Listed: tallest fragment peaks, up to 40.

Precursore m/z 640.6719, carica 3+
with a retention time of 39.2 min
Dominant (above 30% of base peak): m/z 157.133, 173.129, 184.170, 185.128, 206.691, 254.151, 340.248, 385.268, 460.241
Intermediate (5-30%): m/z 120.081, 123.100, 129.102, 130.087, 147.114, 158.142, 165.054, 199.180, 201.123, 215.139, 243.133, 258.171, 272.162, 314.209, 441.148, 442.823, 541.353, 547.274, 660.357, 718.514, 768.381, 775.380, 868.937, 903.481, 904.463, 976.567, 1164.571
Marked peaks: 120.081 is F immonium | 129.102 is y1-H2O | 130.087 is y1-NH3 | 147.114 is y1 | 157.133 is a2 | 185.128 is b2 | 254.151 is b3-H2O | 272.162 is b3 | 314.209 is internal SLL | 460.241 is y4 | 547.274 is y5 | 660.357 is y6 | 768.381 is y13++ | 775.380 is y7 | 903.481 is y8 | 1164.571 is y10
Matches:
1. LASLLEENFKDLSPSEK (99%)
Error: +2.7 ppm; Bonds covered: 10 of 16; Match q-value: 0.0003; Source protein: Uncharacterized protein (PFDSM3638_02810, A0A5C0XNQ3); Position in protein: 108-124; Species: Pyrococcus furiosus; Measured neutral mass: 1918.994 Da

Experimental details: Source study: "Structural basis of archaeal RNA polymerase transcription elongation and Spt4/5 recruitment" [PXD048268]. The sample comes from Pyrococcus furiosus. Conditions of this sample: strain: HisOnly; material: His-tag affinity eluate from cell lysate; genotype: plasmid expressing 6xHis-tag only; treatment: pulldown bait: His-tag only (control); time: 12 hours growth; medium: half-strength SME with yeast extract, peptone, pyruvate; setting: 95 °C, anaerobic. Proteins were subjected to digestion with trypsin. Data acquired on Q Exactive HF.